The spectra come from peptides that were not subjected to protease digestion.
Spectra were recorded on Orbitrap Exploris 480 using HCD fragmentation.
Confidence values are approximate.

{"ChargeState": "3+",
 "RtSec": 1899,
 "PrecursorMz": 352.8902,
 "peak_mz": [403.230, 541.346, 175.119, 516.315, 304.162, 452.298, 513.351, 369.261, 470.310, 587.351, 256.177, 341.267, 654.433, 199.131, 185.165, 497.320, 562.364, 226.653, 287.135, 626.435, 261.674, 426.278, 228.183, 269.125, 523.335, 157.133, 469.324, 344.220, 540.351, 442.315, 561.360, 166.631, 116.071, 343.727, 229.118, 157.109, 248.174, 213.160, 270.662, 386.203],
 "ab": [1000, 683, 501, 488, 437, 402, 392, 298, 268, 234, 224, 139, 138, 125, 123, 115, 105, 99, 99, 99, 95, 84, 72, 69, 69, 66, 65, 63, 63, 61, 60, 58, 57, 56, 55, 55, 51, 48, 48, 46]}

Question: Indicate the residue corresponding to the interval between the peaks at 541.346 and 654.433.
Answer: The residue matching the gap of 113.087 is leucine or isoleucine (L/I), residue mass 113.084.

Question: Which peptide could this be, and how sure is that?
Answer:
#1 RVITALVER: 99%

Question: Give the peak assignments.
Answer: 403.230 [y3]; 541.346 [b5]; 175.119 [y1]; 516.315 [y4]; 304.162 [y2]; 452.298 [b4-H2O]; 513.351 [a5]; 369.261 [b3]; 470.310 [b4]; 587.351 [y5]; 256.177 [b2]; 341.267 [a3]; 654.433 [b6]; 185.165 [internal-VI-CO]; 226.653 [b4-H2O 2+]; 287.135 [y2-NH3]; 626.435 [a6]; 228.183 [a2]; 523.335 [b5-H2O]; 442.315 [a4]; 229.118 [internal-VE]; 157.109 [y1-H2O]; 213.160 [internal-VI]; 386.203 [y3-NH3]

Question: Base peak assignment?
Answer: m/z 403.230 is identified as y3, representing the last 3 residues (VER), charge 1+.

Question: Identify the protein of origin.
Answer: Kinesin-like protein KIF11 (KIF11, P52732), residues 297 to 305.

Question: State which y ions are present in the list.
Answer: y1, y2, y3, y4 and y5.

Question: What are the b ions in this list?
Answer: b2, b3, b4, b5 and b6.